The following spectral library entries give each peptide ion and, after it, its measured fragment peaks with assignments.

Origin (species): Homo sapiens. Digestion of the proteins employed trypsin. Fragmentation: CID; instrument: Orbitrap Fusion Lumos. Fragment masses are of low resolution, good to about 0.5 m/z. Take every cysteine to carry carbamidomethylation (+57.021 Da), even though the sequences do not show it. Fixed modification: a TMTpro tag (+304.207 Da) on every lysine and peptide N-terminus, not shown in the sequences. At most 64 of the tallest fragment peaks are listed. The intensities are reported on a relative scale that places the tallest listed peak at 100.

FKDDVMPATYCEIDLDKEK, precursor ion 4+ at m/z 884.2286
451.35 10 y1+
500.29 18 b3++
500.88 9
506.88 21 y3++
507.30 10
557.89 45 b4++
558.40 17
564.33 10 y4++
607.49 42 b5++
620.91 24 y5++
621.57 23
650.82 20
672.87 37
673.37 41 b6++
673.93 11
678.39 12 y6++
707.38 11
730.96 13 y13+++
734.92 12 y7++
799.87 11
852.47 9
856.48 11 a2+
859.47 10
961.60 13
1009.97 11
1012.10 10
1012.65 12 y3+
1028.55 11 y18+++ or b18+++
1029.40 9
1033.49 11 b12++
1034.12 20
1090.13 10 b13++
1095.61 51 y13++
1096.10 44
1096.67 36
1097.11 12
1102.19 9
1102.69 21
1125.18 19
1125.51 48
1125.93 68
1126.32 40
1126.85 100
1127.30 40
1127.65 74
1128.11 38
1147.59 13 b14++
1148.10 13
1148.59 11
1161.37 22 y14++
1162.10 12
1210.62 19
1211.11 31 y15++
1211.65 16
1212.08 11
1262.10 13 b16++
1262.51 12
1268.20 9 y16++
1268.68 16
1300.74 22
1344.74 20 b6+
1345.74 9 b6+ 13C
1608.86 13
1612.80 15
Confidence: secure, 99%

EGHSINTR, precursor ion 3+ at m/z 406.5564
175.17 2 y1+
195.21 2
230.23 2
291.70 1
300.19 1
300.85 26
314.84 20 b3++
323.74 1
335.29 2
344.24 2
349.33 7
355.31 1
358.36 11 b4++
361.23 1
364.22 1
374.78 5
375.30 3
383.95 13 y7-H2O++
386.11 2
388.35 1
389.35 2
390.32 6 y3+
391.10 3
391.45 2
391.94 4
392.76 11 y7++
393.34 12
394.58 3
395.05 3
397.27 2
397.95 6
400.73 100 prec-H2O+++
401.49 2
420.28 6
434.30 15 b1+
435.31 2 b1+ 13C
451.33 3
471.75 1
491.32 9 b2+
492.28 2 b2+ 13C
503.38 9 y4+
504.30 2 y4+ 13C
520.28 1
522.36 1
522.85 1
529.29 3
529.89 1
530.76 1
531.32 2
531.82 2
532.42 2
550.36 2
572.34 1
582.39 3
583.35 2
590.39 24 y5+
591.35 5 y5+ 13C
638.37 4
652.31 3
653.30 1
655.35 1
656.32 2
657.35 2
658.36 1
Confidence: secure, 99%

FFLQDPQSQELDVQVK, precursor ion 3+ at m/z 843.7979
424.17 2
451.30 48 y1+
452.33 20
453.22 4
546.27 2
550.36 30 y2+
551.40 14 y2+ 13C
599.28 7 b2+
600.32 3 b2+ 13C
660.36 4
661.47 3
677.55 2
678.43 31 y3+
679.43 15 y3+ 13C
712.40 4 b3+
713.34 3
762.78 8
763.55 26
777.45 5 y4+
780.39 2
798.46 5
811.86 3
819.43 7
819.92 12 b11++
820.44 3
821.97 2
876.88 9
877.41 23 b12++
877.86 8
892.47 9 y5+
893.57 7
897.36 2
913.42 4
914.42 2
926.83 50 b13++
927.40 25
927.94 2
941.98 4
955.51 13 b5+
956.60 9 b5+ 13C
957.45 5
982.49 4
990.39 3
990.98 9 b14++
991.51 3
1005.70 2 y6+
1011.12 3
1012.48 3
1013.48 2
1029.80 3
1031.52 3
1032.11 3
1040.03 24 b15++ or y15++
1040.55 100
1041.14 64
1071.57 2
1134.50 2
1141.54 4
1154.68 2
1180.73 3 b7+
1181.59 4
1302.52 3
1395.65 2 b9+
1396.78 3 b9+ 13C
Confidence: secure, 99%

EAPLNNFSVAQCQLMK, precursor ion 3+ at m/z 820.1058
388.09 4
434.34 6
451.32 42 y1+
452.33 10 y1+ 13C
472.19 4
492.70 4
505.19 11 b2+
545.86 9 b7++
546.30 4
547.60 4
548.48 27
549.37 7
564.33 5 y2-H2O+
580.27 6 b8-H2O++
582.36 41 y2+
583.27 11 y2+ 13C
592.17 4
629.89 12 b9-H2O++
630.25 7
674.34 5 b10++
695.42 8 y3+
696.42 6
735.48 4
738.75 4
739.58 5
755.79 6
759.92 4
807.49 6
808.71 4
809.22 5
827.10 4
841.48 8
842.00 6
843.96 4
860.37 4
864.41 5
870.32 18
870.96 5
882.50 6 b13++
888.19 100
888.69 44
890.16 6
904.37 4
919.66 4
930.53 7
938.83 17 b14++
939.49 92
939.97 45
953.41 4
979.22 6
983.48 8 y5+
1004.60 9
1004.96 11 b15++
1005.61 7
1060.78 5
1090.57 4 b7+
1116.05 4
1183.59 7
1184.67 6
1276.69 7 b9+
1277.77 7 b9+ 13C
1347.62 4 b10+
1348.70 5
1479.85 5
Confidence: secure, 99%